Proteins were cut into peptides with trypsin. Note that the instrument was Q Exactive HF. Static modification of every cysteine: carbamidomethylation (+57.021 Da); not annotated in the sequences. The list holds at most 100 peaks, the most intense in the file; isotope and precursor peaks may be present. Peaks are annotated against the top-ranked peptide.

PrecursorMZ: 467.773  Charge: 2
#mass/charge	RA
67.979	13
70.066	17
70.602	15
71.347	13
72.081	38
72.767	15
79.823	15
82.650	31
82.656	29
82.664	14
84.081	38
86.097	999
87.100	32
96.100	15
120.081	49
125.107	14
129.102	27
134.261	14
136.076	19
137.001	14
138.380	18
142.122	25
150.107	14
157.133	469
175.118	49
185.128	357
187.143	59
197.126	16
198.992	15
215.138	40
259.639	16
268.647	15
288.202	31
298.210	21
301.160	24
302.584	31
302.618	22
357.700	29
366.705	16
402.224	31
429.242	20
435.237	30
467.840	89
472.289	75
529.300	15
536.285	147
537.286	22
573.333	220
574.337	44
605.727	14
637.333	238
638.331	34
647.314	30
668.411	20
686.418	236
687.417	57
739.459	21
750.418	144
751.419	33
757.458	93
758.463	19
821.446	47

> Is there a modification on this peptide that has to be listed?
Yes, oxidation on M6.

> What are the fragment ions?
175.12 (y1 +R); 288.20 (y2 +L); 435.24 (y3 +M[Oxidation]); 536.29 (y4 +T); 268.65 (y4++); 637.33 (y5 +T); 750.42 (y6 +L); 821.45 (y7 +A); 185.13 (b2 +LA); 298.21 (b3 +L); 472.29 (y4-CH4SO); 259.64 (y4-H2O++); 573.33 (y5-CH4SO); 686.42 (y6-CH4SO); 366.71 (y6-H2O++); 757.46 (y7-CH4SO); 402.22 (y7-H2O++); 157.13 (a2); 187.14 (LT-CO internal); 215.14 (LT internal); 86.10 (immonium L/I); 87.10 (immonium L/I M+1); 537.29 (y4 M+1); 574.34 (y5-CH4SO M+1); 638.33 (y5 M+1); 687.42 (y6-CH4SO M+1); 751.42 (y6 M+1); 758.46 (y7-CH4SO M+1)

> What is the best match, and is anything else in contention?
{"LALTTM[Oxidation]LR": "firm, 99%"}

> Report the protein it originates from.
linoleate 8R-lipoxygenase (ASPBRDRAFT_127895, A0A1L9UH05), residues 1015 to 1022.

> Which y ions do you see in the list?
y1, y2, y3, y4, y5, y6 and y7.

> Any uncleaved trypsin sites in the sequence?
No missed cleavages.